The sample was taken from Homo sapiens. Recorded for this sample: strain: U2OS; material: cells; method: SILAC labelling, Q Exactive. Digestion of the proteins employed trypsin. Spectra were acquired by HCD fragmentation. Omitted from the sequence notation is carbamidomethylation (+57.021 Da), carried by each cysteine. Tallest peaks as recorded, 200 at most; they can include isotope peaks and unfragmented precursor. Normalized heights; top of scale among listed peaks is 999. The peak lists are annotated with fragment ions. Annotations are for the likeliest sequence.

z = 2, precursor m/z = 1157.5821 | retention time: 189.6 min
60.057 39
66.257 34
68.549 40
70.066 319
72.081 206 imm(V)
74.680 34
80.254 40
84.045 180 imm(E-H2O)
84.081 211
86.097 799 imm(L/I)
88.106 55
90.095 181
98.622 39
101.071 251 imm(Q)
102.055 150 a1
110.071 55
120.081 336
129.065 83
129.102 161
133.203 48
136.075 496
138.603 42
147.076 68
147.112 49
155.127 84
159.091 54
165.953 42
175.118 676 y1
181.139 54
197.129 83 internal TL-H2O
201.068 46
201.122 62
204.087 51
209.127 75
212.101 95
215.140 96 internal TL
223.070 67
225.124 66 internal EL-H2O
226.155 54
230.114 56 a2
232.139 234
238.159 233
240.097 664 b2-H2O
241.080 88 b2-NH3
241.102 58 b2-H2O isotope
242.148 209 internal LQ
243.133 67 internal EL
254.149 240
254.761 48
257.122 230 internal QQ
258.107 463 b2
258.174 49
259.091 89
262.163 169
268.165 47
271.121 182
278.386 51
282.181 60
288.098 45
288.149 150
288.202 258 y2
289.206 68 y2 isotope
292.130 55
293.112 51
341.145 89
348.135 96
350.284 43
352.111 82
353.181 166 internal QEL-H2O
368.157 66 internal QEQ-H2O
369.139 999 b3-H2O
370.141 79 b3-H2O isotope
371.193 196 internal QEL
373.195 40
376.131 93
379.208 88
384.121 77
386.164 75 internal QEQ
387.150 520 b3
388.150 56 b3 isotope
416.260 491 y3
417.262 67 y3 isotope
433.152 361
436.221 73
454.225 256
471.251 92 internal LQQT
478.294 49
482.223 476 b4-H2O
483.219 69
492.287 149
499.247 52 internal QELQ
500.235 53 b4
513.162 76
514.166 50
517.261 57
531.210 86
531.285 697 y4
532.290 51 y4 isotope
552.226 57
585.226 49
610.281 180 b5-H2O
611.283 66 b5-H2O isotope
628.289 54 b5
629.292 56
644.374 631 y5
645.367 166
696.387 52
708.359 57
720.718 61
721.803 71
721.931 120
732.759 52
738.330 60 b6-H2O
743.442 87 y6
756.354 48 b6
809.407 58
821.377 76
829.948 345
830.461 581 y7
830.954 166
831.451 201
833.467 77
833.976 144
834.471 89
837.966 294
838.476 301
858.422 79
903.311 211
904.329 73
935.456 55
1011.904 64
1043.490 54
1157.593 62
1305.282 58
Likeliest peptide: EQELQQTLQ(+0.98)QEQSVLDQLR, 50%; alternatively EQELQQTLQQ(+0.98)EQSVLDQLR, 25%; alternatively EQELQQTLQQEQ(+0.98)SVLDQLR, 15%
The peaks do not settle the modification site.
Precursor neutral mass: 2313.150 Da